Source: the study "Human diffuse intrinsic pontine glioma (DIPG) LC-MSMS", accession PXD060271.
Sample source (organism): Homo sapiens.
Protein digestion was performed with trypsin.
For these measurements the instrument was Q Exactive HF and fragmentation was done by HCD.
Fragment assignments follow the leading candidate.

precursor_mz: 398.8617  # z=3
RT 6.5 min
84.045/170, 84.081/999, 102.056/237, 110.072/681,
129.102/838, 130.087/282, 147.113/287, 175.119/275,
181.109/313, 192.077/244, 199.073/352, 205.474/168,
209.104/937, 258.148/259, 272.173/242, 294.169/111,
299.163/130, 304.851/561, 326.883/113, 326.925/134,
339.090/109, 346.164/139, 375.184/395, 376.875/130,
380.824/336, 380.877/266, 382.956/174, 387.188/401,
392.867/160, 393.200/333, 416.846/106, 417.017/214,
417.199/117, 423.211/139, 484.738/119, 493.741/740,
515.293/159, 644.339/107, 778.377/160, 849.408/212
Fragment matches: 147.113 is y1, 778.377 is y6, 849.408 is y7, 493.741 is y8²⁺, 375.184 is y9³⁺, 209.104 is b2, 346.164 is b3, 417.199 is b4, 129.102 is y1-H2O, 130.087 is y1-NH3, 258.148 is y2-H2O, 387.188 is y3-H2O, 484.738 is y8-H2O²⁺, 181.109 is a2, 84.045 is imm. E-H2O, 84.081 is imm. K-NH3, 102.056 is imm. E, 110.072 is imm. H
Likeliest peptide: AHHAAC(pam)KEEK (confidence 0.40)
Precursor neutral mass: 1193.563 Da